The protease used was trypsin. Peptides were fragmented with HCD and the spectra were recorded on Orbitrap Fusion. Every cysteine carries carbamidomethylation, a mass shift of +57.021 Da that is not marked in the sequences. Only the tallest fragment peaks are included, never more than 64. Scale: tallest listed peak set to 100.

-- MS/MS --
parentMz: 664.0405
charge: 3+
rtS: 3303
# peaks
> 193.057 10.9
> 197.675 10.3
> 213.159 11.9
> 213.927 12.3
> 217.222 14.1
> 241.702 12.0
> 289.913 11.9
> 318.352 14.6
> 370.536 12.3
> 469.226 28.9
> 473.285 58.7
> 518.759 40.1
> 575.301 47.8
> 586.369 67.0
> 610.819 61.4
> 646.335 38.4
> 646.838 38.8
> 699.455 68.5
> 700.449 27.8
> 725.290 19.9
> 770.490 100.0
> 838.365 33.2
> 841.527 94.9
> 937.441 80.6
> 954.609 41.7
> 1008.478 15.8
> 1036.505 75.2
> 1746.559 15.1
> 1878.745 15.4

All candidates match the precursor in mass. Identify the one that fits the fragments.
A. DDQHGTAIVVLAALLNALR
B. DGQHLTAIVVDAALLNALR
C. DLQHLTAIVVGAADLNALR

Answer: A, DDQHGTAIVVLAALLNALR.

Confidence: 99%
Identified fragments: 473.285 -> y4; 586.369 -> y5; 699.455 -> y6; 770.490 -> y7; 841.527 -> y8; 954.609 -> y9; 725.290 -> b7; 838.365 -> b8; 937.441 -> b9; 469.226 -> b9^2+; 1036.505 -> b10; 518.759 -> b10^2+; 575.301 -> b11^2+; 610.819 -> b12^2+; 646.335 -> b13^2+; 213.159 -> int IV; 646.838 -> b13^2+ isotope